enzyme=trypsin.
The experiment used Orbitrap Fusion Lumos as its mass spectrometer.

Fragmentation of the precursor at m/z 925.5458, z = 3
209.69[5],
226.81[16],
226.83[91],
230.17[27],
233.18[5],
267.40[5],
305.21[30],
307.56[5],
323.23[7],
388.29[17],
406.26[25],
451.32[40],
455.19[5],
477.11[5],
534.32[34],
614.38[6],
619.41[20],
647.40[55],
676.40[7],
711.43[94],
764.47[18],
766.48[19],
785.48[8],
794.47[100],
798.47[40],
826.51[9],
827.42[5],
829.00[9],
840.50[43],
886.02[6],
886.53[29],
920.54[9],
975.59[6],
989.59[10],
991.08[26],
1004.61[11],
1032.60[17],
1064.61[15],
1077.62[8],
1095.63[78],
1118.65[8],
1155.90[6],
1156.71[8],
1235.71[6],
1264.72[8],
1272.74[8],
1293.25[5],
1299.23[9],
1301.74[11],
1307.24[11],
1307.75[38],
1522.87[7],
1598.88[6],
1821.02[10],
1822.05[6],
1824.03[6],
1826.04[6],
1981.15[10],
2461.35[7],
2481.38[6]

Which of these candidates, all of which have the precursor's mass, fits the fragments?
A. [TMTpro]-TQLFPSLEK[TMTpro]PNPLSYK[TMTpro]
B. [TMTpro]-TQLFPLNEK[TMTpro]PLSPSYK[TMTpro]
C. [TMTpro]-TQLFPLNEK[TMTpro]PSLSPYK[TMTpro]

C, that is, [TMTpro]-TQLFPLNEK[TMTpro]PSLSPYK[TMTpro].

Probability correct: 0.99
Explained peaks: 305.21: cleaved tag | 406.26: b1 | 451.32: y1 | 534.32: b2 | 614.38: y2 | 619.41: a3 | 647.40: b3 | 676.40: internal NEK[TMTpro] | 711.43: y3 | 764.47: y8^2 | 766.48: a4 | 794.47: b4 | 798.47: y4 | 829.00: y9^2 | 840.50: b9^2 | 886.02: y10^2 | 886.53: internal PLNEK[TMTpro] | 991.08: y12^2 | 1004.61: b6 | 1032.60: b13^2 | 1064.61: y13^2 | 1077.62: y7-18 | 1095.63: y7 | 1118.65: b7 | 1981.15: y12